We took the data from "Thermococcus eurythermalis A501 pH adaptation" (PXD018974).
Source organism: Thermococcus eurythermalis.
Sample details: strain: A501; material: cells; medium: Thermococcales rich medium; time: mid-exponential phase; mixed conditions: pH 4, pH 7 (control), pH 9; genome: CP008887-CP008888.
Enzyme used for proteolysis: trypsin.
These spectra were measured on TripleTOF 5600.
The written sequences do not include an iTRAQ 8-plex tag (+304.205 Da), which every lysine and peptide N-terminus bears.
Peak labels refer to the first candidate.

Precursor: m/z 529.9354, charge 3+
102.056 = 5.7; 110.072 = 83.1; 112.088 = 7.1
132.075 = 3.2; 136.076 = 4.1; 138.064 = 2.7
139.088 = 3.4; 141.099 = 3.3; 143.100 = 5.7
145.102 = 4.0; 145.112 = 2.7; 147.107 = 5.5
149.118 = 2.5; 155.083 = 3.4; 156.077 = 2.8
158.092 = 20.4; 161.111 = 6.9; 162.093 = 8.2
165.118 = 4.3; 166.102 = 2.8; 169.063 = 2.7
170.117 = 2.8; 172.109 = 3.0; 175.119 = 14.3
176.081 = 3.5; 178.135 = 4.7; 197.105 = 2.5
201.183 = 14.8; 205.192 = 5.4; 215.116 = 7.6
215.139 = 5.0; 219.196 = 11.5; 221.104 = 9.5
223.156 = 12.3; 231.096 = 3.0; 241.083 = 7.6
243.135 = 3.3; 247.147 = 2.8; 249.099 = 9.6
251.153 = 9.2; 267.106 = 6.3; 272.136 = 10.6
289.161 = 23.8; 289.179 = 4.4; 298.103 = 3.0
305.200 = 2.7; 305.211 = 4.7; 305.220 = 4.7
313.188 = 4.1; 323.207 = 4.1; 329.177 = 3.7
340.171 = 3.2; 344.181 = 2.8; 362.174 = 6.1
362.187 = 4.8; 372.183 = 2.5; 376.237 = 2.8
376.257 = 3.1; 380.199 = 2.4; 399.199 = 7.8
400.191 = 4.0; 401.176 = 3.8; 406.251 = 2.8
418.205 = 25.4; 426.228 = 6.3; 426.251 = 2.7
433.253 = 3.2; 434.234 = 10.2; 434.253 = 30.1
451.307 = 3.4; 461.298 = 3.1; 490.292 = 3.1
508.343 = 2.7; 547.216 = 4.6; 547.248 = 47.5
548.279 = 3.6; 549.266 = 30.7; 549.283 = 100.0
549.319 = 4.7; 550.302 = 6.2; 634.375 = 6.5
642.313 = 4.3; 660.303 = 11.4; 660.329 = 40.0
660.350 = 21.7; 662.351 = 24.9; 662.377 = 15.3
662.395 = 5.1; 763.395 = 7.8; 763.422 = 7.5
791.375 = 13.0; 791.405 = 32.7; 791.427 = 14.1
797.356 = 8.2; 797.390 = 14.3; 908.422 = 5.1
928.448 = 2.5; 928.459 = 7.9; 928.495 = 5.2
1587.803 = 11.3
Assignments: y(1) +R (175.119), y(3) +GG (289.161), y(4) +E (418.205), y(5) +E (547.248), y(6) +L (660.329), y(7) +H (797.390), y(7)²⁺ (399.199), b(1) +E (434.253), b(2) +D (549.283), b(3) +L (662.377), b(4) +E (791.405), b(5) +H (928.459), y(1)-NH3 (158.092), y(2)-NH3 (215.116), y(3)-NH3 (272.136), y(4)-H2O (400.191), y(4)-NH3 (401.176), y(6)-H2O (642.313), y(8)-H2O (908.422), a(3) (634.375), a(4) (763.422), prec (1587.803), internal-LE-CO (215.139), internal-HL-CO (223.156), internal-LE (243.135), internal-EH-H2O (249.099), internal-HL (251.153), internal-EH (267.106), internal-LEH-H2O (362.187), internal-LEE (372.183), internal-LEH (380.199), immonium E (102.056), immonium H (110.072), immonium R-NH3 (112.088), whole tag (305.211)
Call: EDLEHLEEGGR, 99%
Modifications: only the fixed ones | Molecular formula: C59[13C]7H106N19[15N]O25 | Calculated mass: 1586.7843 Da | Precursor error: +0.0 ppm | Intensity explained: 61% | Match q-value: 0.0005 | Protein match: tRNA-splicing ligase RtcB (rtcB, A0A097QWH5) | Taxon: Thermococcus eurythermalis | Measured neutral mass: 1586.784 Da | Order taken from the database: none